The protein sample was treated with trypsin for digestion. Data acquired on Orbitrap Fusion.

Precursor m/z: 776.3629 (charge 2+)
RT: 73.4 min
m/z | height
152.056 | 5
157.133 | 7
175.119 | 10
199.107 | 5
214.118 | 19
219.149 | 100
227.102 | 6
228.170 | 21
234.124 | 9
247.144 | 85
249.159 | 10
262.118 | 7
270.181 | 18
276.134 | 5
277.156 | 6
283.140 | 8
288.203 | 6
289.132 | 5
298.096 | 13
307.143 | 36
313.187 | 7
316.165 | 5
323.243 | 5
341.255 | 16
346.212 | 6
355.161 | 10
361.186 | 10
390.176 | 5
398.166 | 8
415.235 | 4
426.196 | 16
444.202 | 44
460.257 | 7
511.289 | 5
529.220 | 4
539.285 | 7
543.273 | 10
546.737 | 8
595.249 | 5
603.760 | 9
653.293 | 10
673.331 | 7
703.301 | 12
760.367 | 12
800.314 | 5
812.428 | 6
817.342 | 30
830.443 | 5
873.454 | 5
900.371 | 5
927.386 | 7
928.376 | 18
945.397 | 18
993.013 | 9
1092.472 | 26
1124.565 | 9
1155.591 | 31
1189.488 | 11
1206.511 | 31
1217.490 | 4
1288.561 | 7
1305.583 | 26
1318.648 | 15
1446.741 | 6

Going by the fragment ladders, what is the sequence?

At charge 2+, a precursor m/z of 776.3629 gives a neutral mass of 1550.711 Da.

y series, read from the C-terminus, beginning at water plus a proton (19.018):
y2 307.143: +288.125 = a gap that fits C(+57.02) + K (order open)
y3 444.202: +137.059 = H
y4 543.273: +99.071 = V
y5 703.301: +160.028 = C(+57.02)
y6 817.342: +114.041 = N
y7 945.397: +128.055 = Q
y8 1092.472: +147.075 = F
y9 1206.511: +114.039 = N
y10 1305.583: +99.072 = V
From: last y ion; to: whole peptide (MH+); difference: 246.14 = a gap that fits F + V (order open)

From the N-terminus, the b series, with one proton (1.007) as its origin:
b2 247.144: +246.137 = a gap that fits F + V (order open)
b3 346.212: +99.068 = V
b4 460.257: +114.045 = N

Together the steps give [246.137]VNFQNC[+57.0215]VH[288.125], with each open stretch written as its mass.

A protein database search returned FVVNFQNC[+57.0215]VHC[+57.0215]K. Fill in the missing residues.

FV accounts for the 246.137 gap (calc. 246.137).
C[+57.0215]K accounts for the 288.125 gap (calc. 288.126).
Its calculated mass is 1550.712 Da, and the precursor gives 1550.711.

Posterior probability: 99%
Annotated peaks: int VN 214.118, a2 219.149, int NF-CO 234.124, b2 247.144, int NF 262.118, int FQ 276.134, y2-H2O 289.132, int HC[+57.0215] 298.096, y2 307.143, int VVN 313.187, b3 346.212, int VNF 361.186, int NFQ 390.176, y3 444.202, b4 460.257, y4 543.273, y8++ 546.737, y9-NH3++ 595.249, y9++ 603.760, y10++ 653.293, y5 703.301, y6-NH3 800.314, y6 817.342, y7-NH3 928.376, y7 945.397, y8 1092.472, y9-NH3 1189.488, y9 1206.511, y10-NH3 1288.561, y10 1305.583